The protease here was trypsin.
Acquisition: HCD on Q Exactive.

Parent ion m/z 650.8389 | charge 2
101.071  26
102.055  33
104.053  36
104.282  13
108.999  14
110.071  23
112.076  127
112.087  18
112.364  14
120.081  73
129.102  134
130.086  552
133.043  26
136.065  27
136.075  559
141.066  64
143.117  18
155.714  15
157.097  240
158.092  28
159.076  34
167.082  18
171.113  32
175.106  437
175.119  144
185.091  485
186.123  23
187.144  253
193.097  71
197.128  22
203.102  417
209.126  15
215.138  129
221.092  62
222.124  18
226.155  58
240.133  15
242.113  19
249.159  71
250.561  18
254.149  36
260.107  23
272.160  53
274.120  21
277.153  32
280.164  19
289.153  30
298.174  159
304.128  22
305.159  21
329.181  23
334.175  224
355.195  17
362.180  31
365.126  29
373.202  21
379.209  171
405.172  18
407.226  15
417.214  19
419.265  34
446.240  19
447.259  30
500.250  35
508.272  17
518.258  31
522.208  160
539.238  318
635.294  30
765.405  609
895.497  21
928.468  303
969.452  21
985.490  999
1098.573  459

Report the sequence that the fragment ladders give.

Precursor m/z 650.8389, charge 2+, neutral mass 1299.663 Da.

y fragments, read from the C-terminus, starting with one water and one proton (19.018):
y1 175.119: +156.101 = R
y3 379.209: +204.090 = a gap, perhaps F + G
y4 539.238: +160.029 = C(+57.02)
y6 765.405: +226.167 = perhaps L/I + L/I
y7 928.468: +163.063 = Y
y8 985.490: +57.022 = G
y9 1098.573: +113.083 = L/I
Step from the last y ion to MH+: 202.10 = a gap, perhaps A + M, or T + T

So far the sequence reads <gap 202.10>LGY<gap 226.167>C[Carbamidomethyl]<gap 204.090>R, with masses in place of the unread parts. L = Leu or Ile.

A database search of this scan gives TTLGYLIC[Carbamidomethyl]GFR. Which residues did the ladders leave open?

202.10: TT, 202.095 by calculation
226.167: LI, 226.168 by calculation
204.090: GF, 204.090 by calculation
Peptide mass: 1299.665 Da (calculated).

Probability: 0.99
Peak labels:
175.119	y1 +R
379.209	y3 +GF
539.238	y4 +C[Carbamidomethyl]
765.405	y6 +LI
928.468	y7 +Y
985.490	y8 +G
1098.573	y9 +L
203.102	b2 +TT
158.092	y1-NH3
305.159	y2-NH3
362.180	y3-NH3
522.208	y4-NH3
635.294	y5-NH3
185.091	b2-H2O
298.174	b3-H2O
355.195	b4-H2O
518.258	b5-H2O
175.106	a2
143.117	int(LG-CO)
171.113	int(LG)
187.144	int(TL-CO)
193.097	int(GY-CO)
197.128	int(TL-H2O)
215.138	int(TL)
221.092	int(GY)
249.159	int(YL-CO)
254.149	int(TLG-H2O)
272.160	int(TLG)
274.120	int(IC[Carbamidomethyl])
277.153	int(YL)
334.175	int(LGY)
365.126	int(C[Carbamidomethyl]GF)
447.259	int(LGYL)
112.087	immonium R-NH3
120.081	immonium F
133.043	immonium C(cam)
136.075	immonium Y